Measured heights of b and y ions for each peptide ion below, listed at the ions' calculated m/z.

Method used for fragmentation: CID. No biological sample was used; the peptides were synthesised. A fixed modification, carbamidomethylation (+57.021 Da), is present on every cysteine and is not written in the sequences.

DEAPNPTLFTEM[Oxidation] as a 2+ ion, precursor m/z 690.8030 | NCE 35
[245.077:54] b2
[295.096:28] y2
[316.114:49] b3
[396.144:101] y3
[413.167:44] b4
[527.210:156] b5
[543.212:772] y4
[624.262:213] b6
[656.296:129] y5
[725.310:78] b7
[757.344:33] y6
[838.394:1000] b8
[854.396:213] y7
[968.439:42] y8
[985.463:213] b9
[1065.492:77] y9
[1086.510:74] b10
[1136.529:33] y10
[1215.553:121] b11
[1265.572:3] y11

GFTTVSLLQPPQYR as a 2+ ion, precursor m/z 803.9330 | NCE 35
[306.145:2] b3
[338.182:6] y2
[407.193:4] b4
[451.248:1] y7^2+
[466.241:3] y3
[506.261:16] b5
[551.306:3] y9^2+
[563.294:13] y4
[593.293:8] b6
[651.364:3] y11^2+
[660.346:1000] y5
[706.377:51] b7
[775.422:11] y13^2+
[788.405:137] y6
[819.461:104] b8
[901.489:80] y7
[947.520:359] b9
[1014.573:18] y8
[1044.572:8] b10
[1101.605:59] y9
[1141.625:1] b11
[1200.674:6] y10
[1269.684:5] b12
[1301.721:3] y11
[1402.769:1] y12
[1432.747:6] b13

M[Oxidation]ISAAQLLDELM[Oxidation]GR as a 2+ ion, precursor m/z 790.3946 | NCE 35
[232.140:62] y2
[261.127:93] b2
[348.159:75] b3
[379.176:206] y3
[419.196:44] b4
[425.210:3] y7^2+
[481.752:3] y8^2+
[490.233:135] b5
[492.260:220] y4
[545.782:3] y9^2+
[581.300:13] y10^2+
[618.292:160] b6
[621.302:318] y5
[716.877:35] y13^2+
[731.376:365] b7
[736.329:1000] y6
[844.460:349] b8
[849.413:885] y7
[959.487:177] b9
[962.498:652] y8
[1088.529:146] b10
[1090.556:485] y9
[1161.593:407] y10
[1201.613:163] b11
[1232.630:235] y11
[1319.662:477] y12
[1348.649:186] b12
[1405.670:29] b13
[1432.746:6] y13

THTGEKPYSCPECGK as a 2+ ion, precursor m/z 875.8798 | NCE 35
[340.162:69] b3
[364.165:122] y3
[397.183:17] b4
[493.208:14] y4
[526.226:163] b5
[581.253:8] b10^2+
[590.260:277] y5
[613.271:10] y10^2+
[629.780:7] b11^2+
[654.321:238] b6
[694.301:34] b12^2+
[750.291:80] y6
[751.373:52] b7
[756.827:507] y13^2+
[774.316:83] b13^2+
[802.827:151] b14^2+
[825.356:151] y14^2+
[837.323:188] y7
[914.437:74] b8
[1000.386:32] y8
[1001.469:125] b9
[1097.439:1000] y9
[1161.499:261] b10
[1225.534:249] y10
[1258.552:15] b11
[1354.577:40] y11
[1387.595:141] b12
[1411.598:322] y12
[1512.646:230] y13
[1547.625:18] b13
[1604.647:20] b14

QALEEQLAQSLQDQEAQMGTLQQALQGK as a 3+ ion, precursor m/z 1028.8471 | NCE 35
[313.187:34] b3
[332.193:164] y3
[442.230:81] b4
[443.261:44] y8^2+
[445.277:202] y4
[493.785:5] y9^2+
[516.314:223] y5
[522.296:12] y10^2+
[571.272:128] b5
[587.816:87] y11^2+
[644.373:186] y6
[651.845:44] y12^2+
[687.364:141] y13^2+
[699.331:128] b6
[772.431:577] y7
[812.415:262] b7
[815.914:52] y15^2+
[873.428:182] y16^2+
[883.452:365] b8
[885.515:284] y8
[937.457:219] y17^2+
[986.563:314] y9
[993.999:418] y18^2+
[1011.511:1000] b9
[1037.515:25] y19^2+
[1043.584:622] y10
[1098.543:118] b10
[1101.545:414] y20^2+
[1137.063:190] y21^2+
[1174.625:281] y11
[1193.605:213] y22^2+
[1211.627:227] b11
[1257.635:50] y23^2+
[1302.683:112] y12
[1339.685:223] b12
[1373.721:117] y13
[1386.677:72] y25^2+
[1443.219:88] y26^2+
[1454.712:72] b13
[1478.738:90] y27^2+
[1502.763:43] y14
[1582.771:97] b14
[1630.822:59] y15
[1711.813:86] b15
[1782.850:115] b16
[1910.909:49] b17

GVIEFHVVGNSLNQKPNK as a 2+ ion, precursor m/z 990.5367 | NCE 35
[358.208:226] y3
[399.224:14] b4
[486.303:98] y4
[521.786:1] y9^2+
[546.292:22] b5
[550.296:4] y10^2+
[570.296:22] b11^2+
[599.831:5] y11^2+
[614.362:41] y5
[649.365:11] y12^2+
[683.351:307] b6
[717.894:136] y13^2+
[728.405:133] y6
[747.889:29] b14^2+
[782.420:958] b7
[791.428:231] y14^2+
[811.936:15] b15^2+
[841.489:128] y7
[855.950:113] y15^2+
[860.462:36] b16^2+
[881.488:659] b8
[912.492:114] y16^2+
[917.484:198] b17^2+
[928.521:156] y8
[938.509:143] b9
[962.026:7] y17^2+
[1042.564:136] y9
[1052.552:160] b10
[1099.585:911] y10
[1139.584:75] b11
[1198.654:1000] y11
[1252.668:118] b12
[1297.722:476] y12
[1366.711:159] b13
[1434.781:288] y13
[1494.770:319] b14
[1581.850:65] y14
[1622.865:821] b15
[1710.892:28] y15
[1719.918:2] b16
[1833.961:1] b17

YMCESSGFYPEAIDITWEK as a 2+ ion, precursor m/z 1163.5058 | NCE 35
[455.142:13] b3
[462.235:25] y3
[563.282:104] y4
[584.184:29] b4
[601.309:3] y10^2+
[671.216:24] b5
[676.366:54] y5
[756.374:2] y12^2+
[758.248:16] b6
[784.885:6] y13^2+
[791.393:197] y6
[815.270:12] b7
[828.401:1] y14^2+
[871.917:11] y15^2+
[904.477:61] y7
[936.439:3] y16^2+
[962.338:142] b8
[975.515:80] y8
[1016.454:61] y17^2+
[1081.974:18] y18^2+
[1104.557:20] y9
[1125.402:345] b9
[1201.610:1000] y10
[1222.454:11] b10
[1351.497:30] b11
[1364.673:515] y11
[1422.534:33] b12
[1511.742:69] y12
[1535.618:98] b13
[1568.763:151] y13
[1650.645:29] b14
[1655.795:86] y14
[1742.827:69] y15
[1763.729:68] b15
[1864.777:31] b16
[1871.870:22] y16

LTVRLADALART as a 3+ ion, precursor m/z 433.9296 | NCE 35
[174.106:1] y3^2+
[215.139:151] b2
[230.648:86] y4^2+
[235.658:5] b4^2+
[266.166:52] y5^2+
[276.167:46] y2
[292.200:10] b5^2+
[314.207:118] b3
[323.680:26] y6^2+
[327.719:136] b6^2+
[347.204:731] y3
[359.198:4] y7^2+
[385.232:176] b7^2+
[420.751:210] b8^2+
[460.288:331] y4
[470.309:28] b4
[477.293:176] b9^2+
[493.791:94] y9^2+
[512.811:18] b10^2+
[531.325:124] y5
[543.325:1000] y10^2+
[583.393:20] b5
[590.862:51] b11^2+
[593.849:252] y11^2+
[646.352:164] y6
[654.430:68] b6
[717.389:8] y7
[769.457:74] b7
[830.473:3] y8
[840.494:159] b8
[953.578:2] b9

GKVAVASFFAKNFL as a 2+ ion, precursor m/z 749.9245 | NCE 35
[279.170:43] y2
[285.192:25] b3
[307.187:5] b7^2+
[356.229:59] b4
[393.213:15] y3
[454.255:15] b9^2+
[455.298:96] b5
[487.261:22] y8^2+
[521.308:75] y4
[526.335:100] b6
[572.313:48] y10^2+
[592.345:95] y5
[610.843:155] b12^2+
[613.367:184] b7
[657.366:82] y12^2+
[684.377:1000] b13^2+
[721.414:347] y13^2+
[739.414:64] y6
[760.435:41] b8
[886.482:73] y7
[907.504:77] b9
[973.514:188] y8
[978.541:98] b10
[1044.551:167] y9
[1106.636:95] b11
[1143.620:54] y10
[1214.657:52] y11
[1220.679:51] b12
[1313.725:26] y12
[1367.747:9] b13

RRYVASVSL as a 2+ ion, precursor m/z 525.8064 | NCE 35
[219.134:425] y2
[288.174:71] b4^2+
[313.210:100] b2
[318.202:22] y3
[323.693:166] b5^2+
[367.209:634] b6^2+
[405.234:17] y4
[416.743:801] b7^2+
[447.756:23] y8^2+
[460.259:1000] b8^2+
[476.271:55] y5
[476.273:55] b3
[575.340:60] y6
[575.341:60] b4
[646.378:44] b5
[733.410:31] b6
[738.403:19] y7
[832.479:117] b7
[894.504:56] y8
[919.511:9] b8

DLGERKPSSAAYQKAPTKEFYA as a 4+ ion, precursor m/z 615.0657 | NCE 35
[229.118:28] b2
[253.118:33] y2
[266.149:1] b7^3+
[286.140:15] b3
[286.145:15] b5^2+
[295.159:1] b8^3+
[324.170:2] b9^3+
[329.166:6] y5^2+
[350.193:3] b6^2+
[352.190:1] y9^3+
[371.528:9] b11^3+
[379.690:4] y6^2+
[398.719:7] b7^2+
[400.187:8] y3
[415.182:21] b4
[425.882:5] b12^3+
[449.231:3] y11^3+
[463.735:68] y8^2+
[468.569:11] b13^3+
[485.751:13] b9^2+
[496.589:115] y13^3+
[511.267:17] b14^3+
[521.270:20] b10^2+
[527.782:42] y9^2+
[529.229:1000] y4
[554.611:11] y15^3+
[556.788:72] b11^2+
[567.297:25] b16^3+
[571.283:88] b5
[591.811:23] y10^2+
[629.660:32] y17^3+
[638.320:74] b12^2+
[643.678:68] b18^3+
[657.324:29] y5
[673.343:19] y11^2+
[681.693:38] y18^3+
[699.378:75] b6
[702.349:289] b13^2+
[708.862:30] y12^2+
[735.715:190] b20^3+
[744.380:577] y13^2+
[758.372:61] y6
[766.397:549] b14^2+
[781.409:22] y21^3+
[787.896:32] y14^2+
[796.431:43] b7
[801.915:105] b15^2+
[831.412:20] y15^2+
[850.442:7] b16^2+
[855.425:651] y7
[879.938:29] y16^2+
[883.463:6] b8
[900.966:6] b17^2+
[926.462:132] y8
[965.013:2] b18^2+
[970.495:3] b9
[1029.534:5] b19^2+
[1041.532:6] b10
[1054.557:21] y9
[1086.558:1] y19^2+
[1112.569:10] b11
[1171.611:1] y21^2+
[1182.615:1] y10
[1184.600:1] b21^2+
[1275.633:6] b12
[1345.679:1] y11
[1403.691:1] b13
[1416.716:1] y12
[1602.823:1] b15

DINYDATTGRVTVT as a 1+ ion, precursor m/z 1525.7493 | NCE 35
[506.225:1] b4
[575.351:4] y5
[621.251:3] b5
[632.373:20] y6
[692.289:9] b6
[733.420:26] y7
[793.336:5] b7
[834.468:22] y8
[894.384:3] b8
[905.505:1000] y9
[951.405:7] b9
[1020.532:45] y10
[1107.506:96] b10
[1183.595:36] y11
[1206.575:27] b11
[1297.638:30] y12
[1307.623:58] b12
[1406.691:259] b13
[1410.722:891] y13

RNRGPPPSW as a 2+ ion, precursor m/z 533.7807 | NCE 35
[205.097:214] y1
[271.151:287] b2
[291.167:20] b5^2+
[292.129:134] y2
[339.693:164] b6^2+
[388.220:116] b7^2+
[389.182:376] y3
[427.252:434] b3
[431.736:747] b8^2+
[455.730:55] y8^2+
[484.274:342] b4
[486.235:998] y4
[581.327:33] b5
[583.287:1000] y5
[640.309:358] y6
[678.379:28] b6
[775.432:24] b7
[796.410:136] y7
[862.464:38] b8
[910.453:242] y8